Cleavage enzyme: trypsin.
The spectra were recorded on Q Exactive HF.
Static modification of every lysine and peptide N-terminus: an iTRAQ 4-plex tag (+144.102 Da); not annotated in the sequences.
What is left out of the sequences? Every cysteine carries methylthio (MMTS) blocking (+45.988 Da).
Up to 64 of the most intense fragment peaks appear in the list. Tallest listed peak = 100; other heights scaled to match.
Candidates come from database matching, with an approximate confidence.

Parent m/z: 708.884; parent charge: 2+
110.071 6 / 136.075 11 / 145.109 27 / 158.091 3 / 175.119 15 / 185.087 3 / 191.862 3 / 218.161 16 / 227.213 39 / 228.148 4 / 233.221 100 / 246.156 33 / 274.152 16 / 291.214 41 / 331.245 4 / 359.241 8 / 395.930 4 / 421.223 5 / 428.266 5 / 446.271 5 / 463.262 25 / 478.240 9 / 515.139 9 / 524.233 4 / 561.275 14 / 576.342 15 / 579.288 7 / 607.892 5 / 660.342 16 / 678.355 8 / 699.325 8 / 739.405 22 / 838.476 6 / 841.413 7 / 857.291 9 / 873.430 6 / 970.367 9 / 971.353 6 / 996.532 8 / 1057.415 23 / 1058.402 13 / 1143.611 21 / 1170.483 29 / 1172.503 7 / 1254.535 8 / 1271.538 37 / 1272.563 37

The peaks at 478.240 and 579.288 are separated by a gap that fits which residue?
Gap 101.048: threonine (T), residue mass 101.048.

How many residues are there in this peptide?
Residues: 10.

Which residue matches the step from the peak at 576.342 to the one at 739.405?
It works out to 163.063, which fits tyrosine (Y) (residue mass 163.063).

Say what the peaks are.
136.075 Imm-Y, 145.109 cleaved tag, 246.156 a1, 274.152 b1, 291.214 y1, 421.223 b2, 463.262 y3, 478.240 b3, 561.275 b4-H2O, 576.342 y4, 579.288 b4, 660.342 b5-H2O, 678.355 b5, 739.405 y5, 838.476 y6, 841.413 b6, 1143.611 y9

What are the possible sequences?
EFGTVYLGDK (almost certain)